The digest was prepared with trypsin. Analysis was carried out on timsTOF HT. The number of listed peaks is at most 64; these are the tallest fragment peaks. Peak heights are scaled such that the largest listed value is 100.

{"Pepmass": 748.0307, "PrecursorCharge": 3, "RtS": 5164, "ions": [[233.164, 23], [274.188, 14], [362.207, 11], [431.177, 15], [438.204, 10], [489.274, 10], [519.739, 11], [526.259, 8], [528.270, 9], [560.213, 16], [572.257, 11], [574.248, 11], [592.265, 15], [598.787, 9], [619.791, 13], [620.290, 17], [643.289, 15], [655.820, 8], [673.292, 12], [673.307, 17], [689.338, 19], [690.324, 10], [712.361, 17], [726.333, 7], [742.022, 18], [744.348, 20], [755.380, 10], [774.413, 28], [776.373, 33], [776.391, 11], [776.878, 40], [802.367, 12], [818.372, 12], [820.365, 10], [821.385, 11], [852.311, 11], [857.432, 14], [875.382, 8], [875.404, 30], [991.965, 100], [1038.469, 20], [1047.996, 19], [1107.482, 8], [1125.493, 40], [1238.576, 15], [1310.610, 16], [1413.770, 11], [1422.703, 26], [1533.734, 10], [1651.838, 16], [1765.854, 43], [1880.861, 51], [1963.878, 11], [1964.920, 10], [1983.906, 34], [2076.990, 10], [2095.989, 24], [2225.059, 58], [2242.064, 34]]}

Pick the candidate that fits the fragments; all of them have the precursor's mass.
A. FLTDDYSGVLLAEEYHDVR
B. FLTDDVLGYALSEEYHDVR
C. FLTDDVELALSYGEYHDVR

C. Totals of matched b and y ions: 8 for A, 9 for B and 18 for C.

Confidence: secure
Assigned peaks:
233.16  a2
274.19  y2
362.21  b3
431.18  internal TDDV
438.20  y7²⁺
519.74  y8²⁺
574.25  b5-H2O
592.27  b5
619.79  y10²⁺
620.29  y10²⁺+i
673.31  b6-H2O
689.34  y5
742.02  p-H2O³⁺
776.37  y13²⁺
776.88  y13²⁺+i
802.37  b7-H2O
818.37  y6
820.37  b7
875.40  y7
1038.47  y8
1048.00  y18²⁺
1107.48  y9-H2O
1125.49  y9
1238.58  y10
1422.70  y12
1533.73  y13-H2O
1765.85  y15
1880.86  y16
1963.88  y17-H2O
1964.92  y17-NH3
2076.99  y18-H2O
2242.06  p